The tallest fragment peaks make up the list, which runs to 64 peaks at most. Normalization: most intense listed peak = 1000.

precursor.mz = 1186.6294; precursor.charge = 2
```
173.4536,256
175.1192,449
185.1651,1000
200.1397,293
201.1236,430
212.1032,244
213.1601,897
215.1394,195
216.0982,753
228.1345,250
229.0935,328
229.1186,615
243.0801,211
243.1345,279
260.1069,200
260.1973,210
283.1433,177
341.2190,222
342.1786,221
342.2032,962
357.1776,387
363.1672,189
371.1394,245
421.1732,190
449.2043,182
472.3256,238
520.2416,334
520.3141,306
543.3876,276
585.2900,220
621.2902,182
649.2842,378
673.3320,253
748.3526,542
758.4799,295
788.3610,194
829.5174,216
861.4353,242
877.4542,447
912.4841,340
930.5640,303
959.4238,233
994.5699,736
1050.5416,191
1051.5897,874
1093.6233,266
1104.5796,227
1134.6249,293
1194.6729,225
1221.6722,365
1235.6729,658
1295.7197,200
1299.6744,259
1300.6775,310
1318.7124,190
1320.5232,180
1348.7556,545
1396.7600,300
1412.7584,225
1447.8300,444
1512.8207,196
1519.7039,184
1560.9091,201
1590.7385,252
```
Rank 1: DLYGAEVIVITM[Oxidation]GPPQAEAILR, probability 99%
PTMs: oxidation on M12 | Elemental formula: C106H174N26O33S | Intensity explained: 40% | Bond coverage: 12 of 21 | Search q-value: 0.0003 | Protein: Electron transfer flavoprotein domain protein (etfB, D5RDU8) | Location: 50-71 | Species: Fusobacterium nucleatum | Observed mass: 2371.244 Da | Order taken from the database: D1-L2, Y3-G4, T11-M12, P14-E18, A19-L21
Annotated peaks: 1051.5897 y10, 994.5699 y9, 1235.6729 y12-CH4SO, 229.1186 b2, 1348.7556 y13-CH4SO, 748.3526 b7, 175.1192 y1, 1447.8300 y14-CH4SO, 201.1236 a2, 357.1776 GAEV internal, 649.2842 b6, 520.2416 b5, 1300.6775 y12 isotope, 1134.6249 y11-CH4SO, 1299.6744 y12, 861.4353 b8, 472.3256 y4, 1412.7584 y13, 1560.9091 y15-CH4SO, 421.1732 YGAE internal, 449.2043 b4, 621.2902 a6
Another precursor seems to contribute: LVEMQSEGGAAGTVHGSLQAGALTTTYTASQGLLLK, charge 3, m/z 1187.62; its peaks: 213.1601 b2, 260.1973 y2, 342.2032 b3, 543.3876 y5, 758.4799 y7, 829.5174 y8, 930.5640 y9, 1093.6233 y10, 1194.6729 y11, 1295.7197 y12

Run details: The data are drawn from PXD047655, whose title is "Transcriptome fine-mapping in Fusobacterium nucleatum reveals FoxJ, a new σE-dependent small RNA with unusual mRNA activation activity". Sample species: Fusobacterium nucleatum subsp. nucleatum ATCC 23726. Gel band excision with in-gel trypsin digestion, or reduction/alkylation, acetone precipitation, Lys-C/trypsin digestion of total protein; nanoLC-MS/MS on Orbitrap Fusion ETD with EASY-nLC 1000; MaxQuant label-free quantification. Experimental condition: strain: ATCC 23726; material: cells; genome: NZ_CP028109.1. Enzymatic digestion was performed using trypsin. Mass spectrometer: Orbitrap Fusion. Fragmentation method: HCD.